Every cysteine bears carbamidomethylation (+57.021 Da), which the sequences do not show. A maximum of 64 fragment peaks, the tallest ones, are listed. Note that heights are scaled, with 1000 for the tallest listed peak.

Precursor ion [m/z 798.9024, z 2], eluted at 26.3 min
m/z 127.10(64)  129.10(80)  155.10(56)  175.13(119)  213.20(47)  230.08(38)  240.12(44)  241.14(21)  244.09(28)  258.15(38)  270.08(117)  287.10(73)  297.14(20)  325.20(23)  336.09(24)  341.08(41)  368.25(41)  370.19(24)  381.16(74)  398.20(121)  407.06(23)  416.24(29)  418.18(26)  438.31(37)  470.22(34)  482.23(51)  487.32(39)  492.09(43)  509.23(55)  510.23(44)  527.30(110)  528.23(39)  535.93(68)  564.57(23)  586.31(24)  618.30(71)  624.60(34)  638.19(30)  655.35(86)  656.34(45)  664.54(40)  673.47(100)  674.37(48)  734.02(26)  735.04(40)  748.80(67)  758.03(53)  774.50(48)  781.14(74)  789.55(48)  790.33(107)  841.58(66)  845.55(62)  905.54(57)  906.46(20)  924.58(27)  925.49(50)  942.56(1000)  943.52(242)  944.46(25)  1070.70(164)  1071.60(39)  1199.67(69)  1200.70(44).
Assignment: GPDQQ(deam)KPAGVLSGGER (confidence 0.98)
Formula: C66H109N21O25
Calculated mass: 1595.7903 Da
Mass error: -0.1 ppm
Intensity explained: 65%
Bond coverage: 10 of 15
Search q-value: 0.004
Protein: Energy-dependent translational throttle protein EttA (ettA, I7FI28)
Location: 432-447
Taxon: Mycolicibacterium smegmatis
Observed mass: 1595.790 Da
Residues whose order the peaks leave open: G1-P2, G9-V10, L11-S12, G13-E15
Interpreted peaks:
942.56 → y10
943.52 → y10 iso1
1070.70 → y11
398.20 → b4
175.13 → y1
270.08 → b3
527.30 → b5
655.35 → b6
381.16 → b4-17
287.10 → y2-17
618.30 → y6
1199.67 → y12
535.93 → y11^2
127.10 → a2
845.55 → y9
155.10 → b2
509.23 → b5-18
925.49 → y10-17
774.50 → y8
656.34 → b6 iso1
1200.70 → y12 iso1
487.32 → y5-18
528.23 → b5 iso1
1071.60 → y11 iso1
924.58 → y10-18
418.18 → y4
370.19 → a4

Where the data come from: Organism of origin: Mycolicibacterium smegmatis. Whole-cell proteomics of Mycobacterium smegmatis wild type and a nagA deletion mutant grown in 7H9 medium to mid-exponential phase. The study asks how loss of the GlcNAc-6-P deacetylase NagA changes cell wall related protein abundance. Sample details: material: whole cells; medium: Middlebrook 7H9; time: mid-exponential phase (OD600 0.8); genotype: wild type. Cleaved with trypsin. Mass spectrometer: Orbitrap Fusion. MS2 resolution: low (0.5 m/z tolerance).